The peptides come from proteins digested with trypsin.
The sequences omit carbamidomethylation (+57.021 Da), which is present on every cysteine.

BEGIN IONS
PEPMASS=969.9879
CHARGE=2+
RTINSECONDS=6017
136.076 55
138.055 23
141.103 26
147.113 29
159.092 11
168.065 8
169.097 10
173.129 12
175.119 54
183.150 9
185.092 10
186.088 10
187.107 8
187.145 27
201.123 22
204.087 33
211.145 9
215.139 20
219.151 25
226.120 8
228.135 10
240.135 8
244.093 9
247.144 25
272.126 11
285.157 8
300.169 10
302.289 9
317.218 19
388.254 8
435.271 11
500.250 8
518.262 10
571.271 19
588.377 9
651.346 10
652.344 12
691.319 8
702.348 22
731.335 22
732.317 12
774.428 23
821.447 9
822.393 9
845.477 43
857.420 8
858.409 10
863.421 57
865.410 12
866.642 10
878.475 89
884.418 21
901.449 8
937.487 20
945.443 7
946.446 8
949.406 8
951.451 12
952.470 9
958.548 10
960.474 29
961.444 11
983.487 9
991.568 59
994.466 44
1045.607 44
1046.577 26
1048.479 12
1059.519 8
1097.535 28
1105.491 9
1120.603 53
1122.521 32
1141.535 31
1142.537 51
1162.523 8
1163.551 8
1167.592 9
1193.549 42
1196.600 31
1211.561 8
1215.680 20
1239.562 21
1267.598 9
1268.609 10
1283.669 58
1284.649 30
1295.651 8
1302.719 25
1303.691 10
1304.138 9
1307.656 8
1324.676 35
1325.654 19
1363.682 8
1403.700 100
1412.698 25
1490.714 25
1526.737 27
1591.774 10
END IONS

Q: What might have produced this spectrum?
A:
- FVTTSPIAQMPDSEFIR [0.99]

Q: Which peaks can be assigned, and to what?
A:
| m/z | ion |
|---|---|
| 175.119 | y1 |
| 219.151 | a2 |
| 247.144 | b2 |
| 435.271 | y3 |
| 518.262 | b5-H2O |
| 651.346 | y5 |
| 702.348 | y12++ |
| 863.421 | y7 |
| 994.466 | y8 |
| 1059.519 | b10-NH3 |
| 1105.491 | y9-NH3 |
| 1122.521 | y9 |
| 1193.549 | y10 |
| 1403.700 | y12 |
| 1490.714 | y13 |
| 1591.774 | y14 |

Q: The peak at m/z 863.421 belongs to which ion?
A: The peak at m/z 863.421 is the ion y7, which here means the last 7 residues (PDSEFIR), charge 1+.

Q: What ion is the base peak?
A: The peak at m/z 1403.700 comes from y12, that is, the last 12 residues (PIAQMPDSEFIR), charge 1+.

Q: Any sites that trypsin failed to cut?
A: No, none.

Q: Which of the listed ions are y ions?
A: y1, y3, y5, y7, y8, y9, y10, y12, y13 and y14.